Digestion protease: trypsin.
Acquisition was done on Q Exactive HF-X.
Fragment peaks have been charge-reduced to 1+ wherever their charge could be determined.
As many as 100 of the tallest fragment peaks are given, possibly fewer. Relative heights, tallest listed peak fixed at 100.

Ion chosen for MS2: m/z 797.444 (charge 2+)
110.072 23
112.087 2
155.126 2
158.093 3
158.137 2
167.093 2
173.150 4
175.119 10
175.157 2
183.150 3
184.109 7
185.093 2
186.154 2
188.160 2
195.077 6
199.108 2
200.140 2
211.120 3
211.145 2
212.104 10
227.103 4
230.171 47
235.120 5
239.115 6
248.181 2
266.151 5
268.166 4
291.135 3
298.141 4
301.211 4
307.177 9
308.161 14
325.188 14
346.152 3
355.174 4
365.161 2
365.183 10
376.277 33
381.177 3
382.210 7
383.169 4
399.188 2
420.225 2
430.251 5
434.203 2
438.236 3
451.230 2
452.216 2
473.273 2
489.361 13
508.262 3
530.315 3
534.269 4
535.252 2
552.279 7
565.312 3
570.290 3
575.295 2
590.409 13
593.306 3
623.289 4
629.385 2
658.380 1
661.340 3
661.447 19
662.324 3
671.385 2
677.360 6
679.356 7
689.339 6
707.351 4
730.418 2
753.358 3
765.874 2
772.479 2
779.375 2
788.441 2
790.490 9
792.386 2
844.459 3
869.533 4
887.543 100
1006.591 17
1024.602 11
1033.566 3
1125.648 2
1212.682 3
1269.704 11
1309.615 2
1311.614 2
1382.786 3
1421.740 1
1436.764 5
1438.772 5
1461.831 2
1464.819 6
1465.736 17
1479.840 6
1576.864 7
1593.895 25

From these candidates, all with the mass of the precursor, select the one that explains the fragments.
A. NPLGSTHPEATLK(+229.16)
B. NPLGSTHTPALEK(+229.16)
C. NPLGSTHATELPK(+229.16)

A, sequence NPLGSTHPEATLK(+229.16). The counts of b and y ions that match are 17 for A, 13 for B and 13 for C.

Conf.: 0.99
Fragment ions: 110.072 [immonium H]; 183.150 [PL-CO internal]; 184.109 [a2]; 195.077 [b2-NH3]; 199.108 [PE-CO internal]; 211.120 [TH-CO internal]; 211.145 [PL internal]; 212.104 [b2]; 227.103 [PE internal]; 230.171 [tag ion]; 235.120 [HP internal]; 239.115 [TH internal]; 268.166 [PLG internal]; 298.141 [PEA internal]; 307.177 [b3-H2O]; 308.161 [b3-NH3]; 325.188 [b3]; 365.183 [b4-NH3]; 376.277 [y1]; 382.210 [b4]; 383.169 [GSTH internal]; 399.188 [PEAT internal]; 451.230 [b5-H2O]; 452.216 [b5-NH3]; 489.361 [y2]; 552.279 [b6-H2O]; 570.290 [b6]; 590.409 [y3]; 593.306 [PLGSTH internal]; 661.447 [y4]; 679.356 [a7]; 689.339 [b7-H2O]; 707.351 [b7]; 772.479 [y5-H2O]; 788.441 [parent-H2O²⁺]; 790.490 [y5]; 869.533 [y6-H2O]; 887.543 [y6]; 1006.591 [y7-H2O]; 1024.602 [y7]; 1125.648 [y8]; 1212.682 [y9]; 1269.704 [y10]; 1382.786 [y11]; 1461.831 [y12-H2O]; 1479.840 [y12]